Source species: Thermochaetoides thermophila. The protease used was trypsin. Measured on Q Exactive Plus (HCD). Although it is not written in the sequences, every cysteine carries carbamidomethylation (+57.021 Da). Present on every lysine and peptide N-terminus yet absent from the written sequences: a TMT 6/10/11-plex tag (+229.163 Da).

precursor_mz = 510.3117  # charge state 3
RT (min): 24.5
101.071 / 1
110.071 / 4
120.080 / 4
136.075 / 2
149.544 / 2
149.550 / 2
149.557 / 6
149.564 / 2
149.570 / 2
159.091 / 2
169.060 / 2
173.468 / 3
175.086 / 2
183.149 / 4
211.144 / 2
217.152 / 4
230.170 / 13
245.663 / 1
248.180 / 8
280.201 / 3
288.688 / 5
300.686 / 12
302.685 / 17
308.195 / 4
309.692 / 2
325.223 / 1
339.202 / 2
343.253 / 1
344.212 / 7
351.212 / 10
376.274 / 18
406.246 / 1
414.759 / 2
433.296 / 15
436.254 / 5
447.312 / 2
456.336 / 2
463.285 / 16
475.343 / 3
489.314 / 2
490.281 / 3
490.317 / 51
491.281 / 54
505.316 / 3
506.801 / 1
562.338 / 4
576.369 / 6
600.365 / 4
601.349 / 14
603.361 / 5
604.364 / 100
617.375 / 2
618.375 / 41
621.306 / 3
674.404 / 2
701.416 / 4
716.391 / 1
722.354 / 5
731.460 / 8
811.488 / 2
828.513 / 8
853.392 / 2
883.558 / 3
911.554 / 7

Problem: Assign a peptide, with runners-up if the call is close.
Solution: NFLPPIQGGK
Match probability: 0.99

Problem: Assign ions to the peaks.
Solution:
* 376.27 = y1
* 433.30 = y2
* 217.15 = y2(2+)
* 490.32 = y3
* 245.66 = y3(2+)
* 618.38 = y4
* 309.69 = y4(2+)
* 731.46 = y5
* 828.51 = y6
* 414.76 = y6(2+)
* 463.29 = y7(2+)
* 344.21 = b1
* 491.28 = b2
* 604.36 = b3
* 701.42 = b4
* 911.55 = b6
* 600.37 = y4-H2O
* 601.35 = y4-NH3
* 811.49 = y6-NH3
* 406.25 = y6-NH3(2+)
* 576.37 = a3
* 883.56 = a6
* 183.15 = internal LP-CO
* 211.14 = internal LP
* 308.20 = internal LPP
* 339.20 = internal PIQ
* 436.25 = internal PPIQ
* 101.07 = imm(Q)
* 120.08 = imm(F)
* 230.17 = cleaved tag

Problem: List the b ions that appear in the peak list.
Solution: b1, b2, b3, b4 and b6.